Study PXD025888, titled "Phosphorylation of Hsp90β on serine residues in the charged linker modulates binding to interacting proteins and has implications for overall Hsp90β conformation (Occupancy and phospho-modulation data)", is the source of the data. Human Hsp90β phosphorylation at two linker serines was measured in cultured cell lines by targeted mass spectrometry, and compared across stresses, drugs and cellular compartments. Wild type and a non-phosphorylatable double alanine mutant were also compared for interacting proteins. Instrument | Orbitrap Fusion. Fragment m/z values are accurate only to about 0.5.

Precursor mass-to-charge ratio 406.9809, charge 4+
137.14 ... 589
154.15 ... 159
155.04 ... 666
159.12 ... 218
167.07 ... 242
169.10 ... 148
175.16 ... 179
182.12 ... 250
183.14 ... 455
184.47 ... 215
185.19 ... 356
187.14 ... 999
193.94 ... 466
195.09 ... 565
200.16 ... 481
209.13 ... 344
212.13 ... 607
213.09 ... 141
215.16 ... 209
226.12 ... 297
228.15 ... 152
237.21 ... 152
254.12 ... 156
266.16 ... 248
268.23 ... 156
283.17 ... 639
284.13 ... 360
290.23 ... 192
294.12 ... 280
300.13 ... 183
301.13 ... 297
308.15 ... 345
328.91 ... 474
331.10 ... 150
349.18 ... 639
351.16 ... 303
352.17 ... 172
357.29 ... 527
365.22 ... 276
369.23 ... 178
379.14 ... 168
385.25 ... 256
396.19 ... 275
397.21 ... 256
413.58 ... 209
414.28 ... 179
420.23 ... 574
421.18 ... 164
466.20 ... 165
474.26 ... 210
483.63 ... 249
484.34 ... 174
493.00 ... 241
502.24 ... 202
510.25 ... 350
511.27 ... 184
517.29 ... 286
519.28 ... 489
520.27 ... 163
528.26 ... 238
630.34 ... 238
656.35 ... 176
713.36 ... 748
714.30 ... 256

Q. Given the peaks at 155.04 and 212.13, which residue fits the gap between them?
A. The gap equals 57.09 and corresponds to glycine (G), which has a residue mass of 57.02.

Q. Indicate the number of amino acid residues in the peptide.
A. 16 residues in total.

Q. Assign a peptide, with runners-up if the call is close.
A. QATINIGTIGHVAHGK[Label:13C(6)15N(2)] (confidence 0.99)

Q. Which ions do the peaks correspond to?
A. y1 155.04 | y2 212.13 | y3 349.18 | y4 420.23 | y5 519.28 | y6 656.35 | y7 713.36 | y7++ 357.29 | y10++ 493.00 | b2 200.16 | b3 301.13 | b5 528.26 | y1-H2O 137.14 | y5-NH3 502.24 | b2-H2O 182.12 | b4-H2O 396.19 | b5-H2O 510.25 | y10+++ or y6++ 328.91 | y4 M+1 421.18 | y5 M+1 520.27 | y7 M+1 714.30

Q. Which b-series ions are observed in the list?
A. b2, b3 and b5.

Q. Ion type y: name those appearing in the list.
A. y1, y2, y3, y4, y5, y6, y7 and y10.